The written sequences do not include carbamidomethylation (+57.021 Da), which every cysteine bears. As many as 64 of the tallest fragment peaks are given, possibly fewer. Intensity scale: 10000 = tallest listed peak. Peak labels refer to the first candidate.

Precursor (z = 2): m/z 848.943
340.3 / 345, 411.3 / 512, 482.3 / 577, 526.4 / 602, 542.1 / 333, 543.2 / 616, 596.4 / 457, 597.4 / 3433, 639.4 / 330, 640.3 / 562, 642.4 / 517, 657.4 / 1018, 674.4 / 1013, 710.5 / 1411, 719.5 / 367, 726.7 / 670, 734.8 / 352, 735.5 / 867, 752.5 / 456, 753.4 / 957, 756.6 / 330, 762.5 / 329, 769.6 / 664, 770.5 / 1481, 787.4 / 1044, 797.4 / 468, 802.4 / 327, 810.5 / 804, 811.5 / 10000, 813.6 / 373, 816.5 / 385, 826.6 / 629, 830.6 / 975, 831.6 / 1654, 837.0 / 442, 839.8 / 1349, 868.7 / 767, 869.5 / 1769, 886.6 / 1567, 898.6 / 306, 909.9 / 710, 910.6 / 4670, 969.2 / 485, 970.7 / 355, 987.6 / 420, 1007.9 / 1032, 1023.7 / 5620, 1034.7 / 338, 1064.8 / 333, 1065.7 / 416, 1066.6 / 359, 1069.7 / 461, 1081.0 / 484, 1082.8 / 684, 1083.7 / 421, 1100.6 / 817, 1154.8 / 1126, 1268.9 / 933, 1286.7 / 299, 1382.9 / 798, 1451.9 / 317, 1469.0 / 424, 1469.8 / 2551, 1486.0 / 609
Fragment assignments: y3 (340.3), y5 (482.3), b5-NH3 (526.4), b5 (543.2), y6 (597.4), b6-NH3 (657.4), b6 (674.4), y7 (710.5), y14^2+ (735.5), b7-H2O (769.6), b7-NH3 (770.5), b7 (787.4), y8 (811.5), b8-NH3 (869.5), b8 (886.6), y9 (910.6), b9-NH3 (970.7), b9 (987.6), y10 (1023.7), b10-H2O (1082.8), b10 (1100.6), y11 (1154.8), y12 (1268.9), b12 (1286.7), y13 (1382.9), y14-H2O (1451.9), y14 (1469.8)
Best candidate: NISNNMLVTIDAAQGK(+8)
Confidence: 99%
Modified residues: a heavy SILAC label on K16; Elemental formula: C64[13C]6H121N19[15N]2O25S; Intensity explained: 68%; Bond coverage: 12 of 15; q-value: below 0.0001; Taxon: Staphylococcus aureus; Precursor neutral mass: 1695.871 Da; Order taken from the database: N1-I2, Q14-K16

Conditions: Species of origin: Staphylococcus aureus subsp. aureus str. Newman. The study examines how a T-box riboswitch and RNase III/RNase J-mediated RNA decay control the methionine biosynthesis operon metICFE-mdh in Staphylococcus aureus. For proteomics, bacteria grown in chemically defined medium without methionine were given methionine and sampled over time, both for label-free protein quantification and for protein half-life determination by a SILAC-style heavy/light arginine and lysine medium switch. The protein sample was treated with trypsin for digestion. Which fragmentation method? CID. MS2 resolution: low (0.5 m/z tolerance).